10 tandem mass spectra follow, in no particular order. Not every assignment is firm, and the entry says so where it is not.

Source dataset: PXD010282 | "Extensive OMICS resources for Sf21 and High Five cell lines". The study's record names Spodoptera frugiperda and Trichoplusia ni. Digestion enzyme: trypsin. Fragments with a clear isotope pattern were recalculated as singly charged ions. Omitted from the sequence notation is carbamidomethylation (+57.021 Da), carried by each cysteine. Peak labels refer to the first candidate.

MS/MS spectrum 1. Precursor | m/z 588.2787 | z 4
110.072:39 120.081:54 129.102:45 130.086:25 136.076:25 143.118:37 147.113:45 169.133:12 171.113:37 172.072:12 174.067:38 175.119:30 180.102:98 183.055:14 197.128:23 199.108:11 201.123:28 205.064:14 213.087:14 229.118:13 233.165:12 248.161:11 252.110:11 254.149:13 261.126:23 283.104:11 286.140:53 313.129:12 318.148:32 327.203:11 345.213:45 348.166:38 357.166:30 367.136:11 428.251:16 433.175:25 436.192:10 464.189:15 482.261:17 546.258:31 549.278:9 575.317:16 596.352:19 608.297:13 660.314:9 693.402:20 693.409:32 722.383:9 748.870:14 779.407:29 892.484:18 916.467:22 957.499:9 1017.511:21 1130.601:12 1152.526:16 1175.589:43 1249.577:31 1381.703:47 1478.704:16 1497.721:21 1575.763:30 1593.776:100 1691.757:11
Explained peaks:
  147.113 y1 +K
  248.161 y2 +T
  345.213 y3 +P
  1691.757 y15
  261.126 b2 +IM(ox)
  318.148 b3 +G
  546.258 b5 +LD
  129.102 y1-H2O
  130.086 y1-NH3
  327.203 y3-H2O
  428.251 y4-H3PO4
  575.317 y5-H3PO4
  722.383 y6-H3PO4
  779.407 y7-H3PO4
  916.467 y8-H3PO4
  1017.511 y9-H3PO4
  1130.601 y10-H3PO4
  1381.703 y13-H3PO4
  748.870 y14-H3PO4++
  1593.776 y15-H3PO4
  197.128 b2-CH4SO
  254.149 b3-CH4SO
  482.261 b5-CH4SO
  252.110 internal-GGH
  286.140 internal-GLD
  367.136 internal-DGGH
  433.175 internal-M(ox)GLD
  464.189 internal-PDGGH
  110.072 immonium H
  120.081 immonium F
Possible identities: {"IM(ox)GLDLPDGGHLTHGFFT(ph)PTK": "near certain"}
Molecular formula: C103H157N26O33PS
Precursor error: -0.3 ppm

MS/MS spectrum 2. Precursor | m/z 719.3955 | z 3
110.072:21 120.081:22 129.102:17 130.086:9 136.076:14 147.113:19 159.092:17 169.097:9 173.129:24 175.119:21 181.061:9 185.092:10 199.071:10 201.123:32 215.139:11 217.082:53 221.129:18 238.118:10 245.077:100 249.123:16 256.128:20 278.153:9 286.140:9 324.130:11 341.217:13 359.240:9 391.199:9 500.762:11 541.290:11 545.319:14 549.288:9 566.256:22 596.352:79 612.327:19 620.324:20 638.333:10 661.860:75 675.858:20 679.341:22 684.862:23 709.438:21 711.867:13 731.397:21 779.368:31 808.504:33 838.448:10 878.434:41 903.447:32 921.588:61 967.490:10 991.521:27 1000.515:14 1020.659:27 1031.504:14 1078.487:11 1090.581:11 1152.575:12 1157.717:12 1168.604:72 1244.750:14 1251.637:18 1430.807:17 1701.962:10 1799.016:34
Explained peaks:
  175.119 y1 +R
  596.352 y6
  709.438 y7 +I
  808.504 y8 +V
  921.588 y9 +I
  1020.659 y10 +V
  1157.717 y11 +H
  1244.750 y12 +S
  1430.807 y14 +AD
  1701.962 y17 +SAI
  1799.016 y18 +P
  245.077 b2 +DE
  217.082 a2
  238.118 internal-PSA-H2O
  256.128 internal-PSA
  110.072 immonium H
Possible identities: {"DELPSAIADSHVIVIPAGVPR": "near certain"}
Molecular formula: C96H158N26O30
Precursor error: +0.4 ppm

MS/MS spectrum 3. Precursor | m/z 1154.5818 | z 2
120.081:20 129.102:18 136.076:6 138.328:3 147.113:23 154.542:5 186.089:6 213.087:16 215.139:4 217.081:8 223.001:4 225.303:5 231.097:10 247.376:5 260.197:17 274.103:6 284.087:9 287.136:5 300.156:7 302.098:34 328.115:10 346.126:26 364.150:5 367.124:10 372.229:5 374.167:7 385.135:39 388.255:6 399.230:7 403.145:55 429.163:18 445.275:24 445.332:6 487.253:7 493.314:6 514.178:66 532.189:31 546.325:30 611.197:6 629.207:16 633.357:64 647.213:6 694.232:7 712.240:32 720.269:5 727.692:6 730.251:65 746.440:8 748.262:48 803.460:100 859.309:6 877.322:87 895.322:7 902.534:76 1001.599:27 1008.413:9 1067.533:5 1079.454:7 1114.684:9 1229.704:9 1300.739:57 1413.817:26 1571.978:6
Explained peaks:
  147.113 y1 +K
  260.197 y2 +I
  388.255 y3 +Q
  445.275 y4 +G
  546.325 y5 +T
  633.357 y6 +S
  746.440 y7 +L
  803.460 y8 +G
  902.534 y9 +V
  1001.599 y10 +V
  1114.684 y11 +L
  1229.704 y12 +D
  1300.739 y13 +A
  1413.817 y14 +I
  302.098 b3 +(fo)-SGE
  403.145 b4 +T
  532.189 b5 +E
  647.213 b6 +D
  748.262 b7 +T
  895.322 b8 +F
  1008.413 b9 +I
  1079.454 b10 +A
  129.102 y1-H2O
  284.087 b3-H2O
  385.135 b4-H2O
  514.178 b5-H2O
  629.207 b6-H2O
  730.251 b7-H2O
  877.322 b8-H2O
  274.103 a3
  720.269 a7
  186.089 internal-GQ
  213.087 internal-ET-H2O
  217.081 internal-DT
  231.097 internal-ET
  287.136 internal-TGQ
  300.156 internal-IAD
  328.115 internal-TED-H2O
  346.126 internal-TED
  364.150 internal-DTF
  374.167 internal-STGQ
  120.081 immonium F
Possible identities: {"(fo)-SGETEDTFIADLVVGLSTGQIK": "very likely"}
Molecular formula: C100H162N24O38
Precursor error: +0.4 ppm

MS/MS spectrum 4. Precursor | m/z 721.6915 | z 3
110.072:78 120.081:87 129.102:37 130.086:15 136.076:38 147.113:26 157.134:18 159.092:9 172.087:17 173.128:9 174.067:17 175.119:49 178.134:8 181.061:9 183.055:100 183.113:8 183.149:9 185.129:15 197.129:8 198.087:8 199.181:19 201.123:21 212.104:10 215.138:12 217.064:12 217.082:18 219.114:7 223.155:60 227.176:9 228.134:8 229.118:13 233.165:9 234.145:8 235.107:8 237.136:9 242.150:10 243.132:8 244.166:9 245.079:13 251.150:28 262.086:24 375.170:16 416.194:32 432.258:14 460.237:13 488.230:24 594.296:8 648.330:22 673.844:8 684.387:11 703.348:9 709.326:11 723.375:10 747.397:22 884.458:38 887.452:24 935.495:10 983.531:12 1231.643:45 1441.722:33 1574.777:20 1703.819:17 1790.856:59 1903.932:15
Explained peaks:
  175.119 y1 +R
  432.258 y4 +LSG
  648.330 y6 +TD
  747.397 y7 +V
  884.458 y8 +H
  983.531 y9 +V
  1231.643 y11 +TF
  673.844 y12++ +D
  251.150 b2 +HI
  703.348 b6
  223.155 a2
  110.072 immonium H
  120.081 immonium F
Possible identities: {"HIFASFNDTFVHVTDLSGR": "near certain"}
Molecular formula: C98H143N27O29
Precursor error: -0.8 ppm

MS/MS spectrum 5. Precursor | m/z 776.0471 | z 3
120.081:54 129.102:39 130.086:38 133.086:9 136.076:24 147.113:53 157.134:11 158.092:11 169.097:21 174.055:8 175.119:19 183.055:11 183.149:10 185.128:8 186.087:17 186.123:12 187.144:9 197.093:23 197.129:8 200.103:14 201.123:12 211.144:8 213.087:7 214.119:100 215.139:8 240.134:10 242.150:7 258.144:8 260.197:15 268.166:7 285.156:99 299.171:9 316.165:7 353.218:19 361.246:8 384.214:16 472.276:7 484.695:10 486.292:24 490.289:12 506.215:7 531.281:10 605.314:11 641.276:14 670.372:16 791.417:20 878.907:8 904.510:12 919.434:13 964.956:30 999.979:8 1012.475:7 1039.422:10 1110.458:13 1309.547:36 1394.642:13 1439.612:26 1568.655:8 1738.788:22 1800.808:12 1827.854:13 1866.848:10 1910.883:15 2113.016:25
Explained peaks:
  147.113 y1 +K
  260.197 y2 +I
  361.246 y3 +T
  490.289 y4 +E
  605.314 y5 +D
  791.417 y7 +SV
  878.907 y16++
  1827.854 y17 +A
  964.956 y18++ +T
  2113.016 y20 +AI
  214.119 b2 +VN
  285.156 b3 +A
  1039.422 b10
  1110.458 b11 +A
  1309.547 b13 +AQ
  129.102 y1-H2O
  130.086 y1-NH3
  472.276 y4-H2O
  1738.788 y16-H2O
  1910.883 y18-H2O
  197.093 b2-NH3
  186.123 a2
  157.134 internal-AI-CO
  158.092 internal-NA-CO
  185.128 internal-AI
  186.087 internal-NA
  187.144 internal-IT-CO
  197.129 internal-IT-H2O
  200.103 internal-AQ
  201.123 internal-LS
  215.139 internal-IT
  242.150 internal-QI
  299.171 internal-NAI
Possible identities: {"VNAITAACEAAAQILSVDETIK + a calcium ion in place of two protons (+37.947 Da) (site open)": "very likely"}

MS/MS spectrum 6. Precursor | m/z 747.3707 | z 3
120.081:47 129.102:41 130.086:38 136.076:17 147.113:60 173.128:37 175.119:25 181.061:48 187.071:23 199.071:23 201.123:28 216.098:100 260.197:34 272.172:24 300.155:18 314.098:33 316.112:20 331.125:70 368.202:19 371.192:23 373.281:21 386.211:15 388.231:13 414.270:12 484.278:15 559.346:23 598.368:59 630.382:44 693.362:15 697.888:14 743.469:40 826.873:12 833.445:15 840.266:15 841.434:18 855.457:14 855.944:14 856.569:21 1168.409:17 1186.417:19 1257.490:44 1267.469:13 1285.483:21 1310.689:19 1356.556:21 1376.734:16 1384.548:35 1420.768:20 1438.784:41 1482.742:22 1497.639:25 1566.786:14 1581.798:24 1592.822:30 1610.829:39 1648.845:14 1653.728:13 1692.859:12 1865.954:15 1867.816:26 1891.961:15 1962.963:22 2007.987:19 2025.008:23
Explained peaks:
  147.113 y1 +K
  260.197 y2 +L
  373.281 y3 +L
  559.346 y5 +GE
  630.382 y6 +A
  743.469 y7 +L
  1610.829 y16
  855.457 y17++ +V
  2025.008 y20 +DAE
  216.098 b2 +SQ
  331.125 b3 +D
  840.266 b8
  1186.417 b12
  1285.483 b13 +V
  1384.548 b14 +V
  1497.639 b15 +I
  1867.816 b19
  129.102 y1-H2O
  130.086 y1-NH3
  1592.822 y16-H2O
  1692.859 y17-NH3
  1891.961 y19-H2O
  2007.987 y20-NH3
  199.071 b2-NH3
  314.098 b3-NH3
  1168.409 b12-H2O
  1267.469 b13-H2O
  1257.490 a13
  1356.556 a14
  187.071 internal-DA
  300.155 internal-AEV
  316.112 internal-DAE
  371.192 internal-LAGE
Possible identities: {"SQDAEVGDGTTSVVILAGELLK plus a calcium ion in place of two protons (+37.947 Da), site not determined": "very likely"}

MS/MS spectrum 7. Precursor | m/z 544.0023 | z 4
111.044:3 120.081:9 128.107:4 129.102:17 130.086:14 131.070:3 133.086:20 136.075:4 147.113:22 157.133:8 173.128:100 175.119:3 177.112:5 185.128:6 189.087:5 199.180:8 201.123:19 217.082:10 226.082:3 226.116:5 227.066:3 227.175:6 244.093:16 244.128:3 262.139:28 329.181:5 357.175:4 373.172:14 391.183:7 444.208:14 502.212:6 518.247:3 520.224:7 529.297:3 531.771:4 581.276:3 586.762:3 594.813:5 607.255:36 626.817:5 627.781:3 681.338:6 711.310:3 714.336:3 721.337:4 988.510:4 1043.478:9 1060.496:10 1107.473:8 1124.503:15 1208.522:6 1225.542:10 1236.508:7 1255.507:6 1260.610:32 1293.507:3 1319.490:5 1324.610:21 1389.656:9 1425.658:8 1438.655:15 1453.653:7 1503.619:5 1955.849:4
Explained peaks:
  147.113 y1 +K
  262.139 y2 +D
  391.183 y3 +E
  520.224 y4 +E
  607.255 y5 +S
  1319.490 y11
  1503.619 y13 +AI
  1043.478 y18++
  201.123 b2 +SL
  329.181 b3 +Q
  444.208 b4 +D
  1324.610 b12
  1453.653 b13 +E
  129.102 y1-H2O
  130.086 y1-NH3
  244.128 y2-H2O
  373.172 y3-H2O
  502.212 y4-H2O
  1955.849 y17-NH3
  1260.610 b12-CH4SO
  1389.656 b13-CH4SO
  173.128 a2
  1425.658 a13
  157.133 internal-IA-CO
  185.128 internal-IA
  189.087 internal-SE-CO
  199.180 internal-II-CO
  217.082 internal-SE
  227.175 internal-II
  244.093 internal-QD
  357.175 internal-LQD
Possible identities: {"SLQDIIAILGM(ox)DELSEEDK, carrying a calcium ion in place of two protons (+37.947 Da) at an undetermined site": "very likely"}

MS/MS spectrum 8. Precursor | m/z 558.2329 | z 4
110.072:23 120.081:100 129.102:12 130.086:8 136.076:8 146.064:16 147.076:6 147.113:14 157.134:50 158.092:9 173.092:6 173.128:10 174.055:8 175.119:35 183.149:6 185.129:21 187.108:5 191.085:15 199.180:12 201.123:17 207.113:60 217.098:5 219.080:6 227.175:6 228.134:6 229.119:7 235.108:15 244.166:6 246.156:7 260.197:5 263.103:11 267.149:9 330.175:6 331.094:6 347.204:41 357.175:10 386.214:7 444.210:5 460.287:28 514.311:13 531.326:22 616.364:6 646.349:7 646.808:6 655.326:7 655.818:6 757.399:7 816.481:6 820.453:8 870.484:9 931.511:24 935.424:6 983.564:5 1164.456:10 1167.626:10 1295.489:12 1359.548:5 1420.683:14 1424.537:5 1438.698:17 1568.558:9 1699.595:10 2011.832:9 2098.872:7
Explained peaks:
  175.119 y1 +R
  246.156 y2 +A
  347.204 y3 +T
  460.287 y4 +I
  531.326 y5 +A
  646.349 y6 +D
  935.424 y8 +EC
  1359.548 y12
  2011.832 y18
  2098.872 y19 +S
  219.080 b2 +MS
  1295.489 b12
  1424.537 b13 +E
  1699.595 b15 +CD
  158.092 y1-NH3
  330.175 y3-NH3
  191.085 a2
  120.081 immonium F
Possible identities: {"MSSFGDFVAISDECDAITAR + a calcium ion in place of two protons (+37.947 Da) (site open)": "very likely"}

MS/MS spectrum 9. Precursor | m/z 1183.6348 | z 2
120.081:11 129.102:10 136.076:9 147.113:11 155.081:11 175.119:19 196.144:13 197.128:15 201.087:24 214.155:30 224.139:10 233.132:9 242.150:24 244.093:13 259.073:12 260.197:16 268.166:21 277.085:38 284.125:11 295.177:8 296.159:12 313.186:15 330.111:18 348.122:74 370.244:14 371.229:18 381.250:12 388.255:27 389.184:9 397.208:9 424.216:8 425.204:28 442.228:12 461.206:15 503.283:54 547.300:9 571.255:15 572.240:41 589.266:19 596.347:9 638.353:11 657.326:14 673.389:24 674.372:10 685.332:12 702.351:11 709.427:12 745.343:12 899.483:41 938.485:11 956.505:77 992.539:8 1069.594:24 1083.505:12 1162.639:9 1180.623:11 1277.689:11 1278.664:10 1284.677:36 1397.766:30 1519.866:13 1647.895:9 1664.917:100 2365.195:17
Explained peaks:
  147.113 y1 +K
  260.197 y2 +L
  388.255 y3 +Q
  503.283 y4 +N(deam)
  673.389 y6 +GL
  899.483 y8 +PE
  956.505 y9 +G
  1069.594 y10 +L
  1284.677 y12 +SQ
  1397.766 y13 +L
  1664.917 y16 +PGI
  242.150 b2 +QI
  313.186 b3 +A
  442.228 b4 +E
  589.266 b5 +M(ox)
  702.351 b6 +L
  129.102 y1-H2O
  370.244 y3-H2O
  371.229 y3-NH3
  1180.623 y11-NH3
  1647.895 y16-NH3
  224.139 b2-H2O
  295.177 b3-H2O
  296.159 b3-NH3
  424.216 b4-H2O
  425.204 b4-NH3
  571.255 b5-H2O
  572.240 b5-NH3
  638.353 b6-CH4SO
  214.155 a2
  155.081 internal-PG
  201.087 internal-AE
  244.093 internal-N(deam)Q
  259.073 internal-EM(ox)-H2O
  268.166 internal-LPG
  277.085 internal-EM(ox)
  284.125 internal-GPE
  330.111 internal-AEM(ox)-H2O
  348.122 internal-AEM(ox)
  381.250 internal-LPGI
  397.208 internal-LGPE
  461.206 internal-IAEM(ox)
Possible identities: {"QIAEM(ox)LPGILSQLGPEGLN(deam)QLK": "near certain"}
Molecular formula: C104H176N26O34S
Precursor error: -0.5 ppm

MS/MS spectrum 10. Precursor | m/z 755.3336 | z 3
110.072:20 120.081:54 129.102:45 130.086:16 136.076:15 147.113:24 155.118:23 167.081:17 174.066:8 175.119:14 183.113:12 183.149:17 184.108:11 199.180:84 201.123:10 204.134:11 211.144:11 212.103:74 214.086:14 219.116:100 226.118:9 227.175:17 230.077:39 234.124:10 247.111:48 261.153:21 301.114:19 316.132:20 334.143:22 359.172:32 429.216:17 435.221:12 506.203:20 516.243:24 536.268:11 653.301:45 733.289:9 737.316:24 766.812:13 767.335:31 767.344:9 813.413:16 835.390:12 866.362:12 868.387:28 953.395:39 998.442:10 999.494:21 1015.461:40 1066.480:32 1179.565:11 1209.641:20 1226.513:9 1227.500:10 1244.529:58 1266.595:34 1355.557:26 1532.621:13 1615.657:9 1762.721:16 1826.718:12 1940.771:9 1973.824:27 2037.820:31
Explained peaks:
  147.113 y1 +K
  204.134 y2 +G
  261.153 y3 +G
  516.243 y6 +N(-nh3)GT
  653.301 y7 +H
  767.344 y8 +N
  868.387 y9 +T
  1015.461 y10 +F
  1244.529 y13 +GGD
  1532.621 y15 +CQ
  766.812 y15++
  1826.718 y17 +FM(ox)
  1940.771 y18 +N
  2037.820 y19 +P
  227.175 b2 +II
  129.102 y1-H2O
  130.086 y1-NH3
  998.442 y10-NH3
  1226.513 y13-H2O
  1227.500 y13-NH3
  1355.557 y14-NH3
  1615.657 y16-CH4SO
  1762.721 y17-CH4SO
  1973.824 y19-CH4SO
  866.362 b15-NH3++
  199.180 a2
  230.077 internal-GGD
  359.172 internal-PNF
  506.203 internal-PNFM(ox)
  110.072 immonium H
  120.081 immonium F
Possible identities: {"IIPNFM(ox)CQGGDFTNHN(-nh3)GTGGK": "likely"}